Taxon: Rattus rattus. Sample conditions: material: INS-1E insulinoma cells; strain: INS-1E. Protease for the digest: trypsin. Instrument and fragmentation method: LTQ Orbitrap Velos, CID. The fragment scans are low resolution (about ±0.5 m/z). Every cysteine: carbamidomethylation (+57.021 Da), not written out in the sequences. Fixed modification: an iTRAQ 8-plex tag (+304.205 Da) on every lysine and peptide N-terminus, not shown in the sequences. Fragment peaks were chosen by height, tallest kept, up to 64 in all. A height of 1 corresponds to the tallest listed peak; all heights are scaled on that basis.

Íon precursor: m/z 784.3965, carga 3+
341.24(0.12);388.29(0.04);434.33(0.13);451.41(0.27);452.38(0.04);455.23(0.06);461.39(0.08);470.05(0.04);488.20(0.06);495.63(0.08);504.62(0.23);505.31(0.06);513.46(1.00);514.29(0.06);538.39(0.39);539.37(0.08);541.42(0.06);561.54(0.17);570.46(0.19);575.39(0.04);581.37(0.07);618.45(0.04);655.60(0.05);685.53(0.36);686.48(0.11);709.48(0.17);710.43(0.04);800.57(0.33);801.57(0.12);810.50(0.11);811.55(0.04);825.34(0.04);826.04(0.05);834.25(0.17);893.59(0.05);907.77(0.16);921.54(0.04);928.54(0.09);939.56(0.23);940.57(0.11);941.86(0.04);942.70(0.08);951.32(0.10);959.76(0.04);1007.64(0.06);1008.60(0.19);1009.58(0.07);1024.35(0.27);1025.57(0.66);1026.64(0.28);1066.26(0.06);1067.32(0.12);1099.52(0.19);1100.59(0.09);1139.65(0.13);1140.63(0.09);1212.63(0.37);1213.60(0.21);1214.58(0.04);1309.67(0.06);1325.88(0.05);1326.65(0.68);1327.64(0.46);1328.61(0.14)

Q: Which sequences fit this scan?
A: EFGATECINPQDFSK, probability 0.99

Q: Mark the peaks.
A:
y1: 451.41
y2: 538.39
y3: 685.53
y4: 800.57
y5: 928.54
y6: 1025.57
y6^2: 513.46
y7: 1139.65
y7^2: 570.46
y14^2: 959.76
b1: 434.33
b2: 581.37
b4: 709.48
b5: 810.50
b6: 939.56
b7: 1099.52
b8: 1212.63
b9: 1326.65
b12^2: 834.25
b13^2: 907.77
y6-H2O: 1007.64
y6-NH3: 1008.60
y7-H2O^2: 561.54
b6-H2O: 921.54
b7-H2O^2: 541.42
b9-NH3: 1309.67
y1 isotope: 452.38
y2 isotope: 539.37
y3 isotope: 686.48
b4 isotope: 710.43
y4 isotope: 801.57
b5 isotope: 811.55
b6 isotope: 940.57
y6-NH3 isotope: 1009.58
y6 isotope: 1026.64
b7 isotope: 1100.59
y7 isotope: 1140.63
b8 isotope: 1213.60
b9 isotope: 1327.64

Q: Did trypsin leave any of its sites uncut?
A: Count: 0.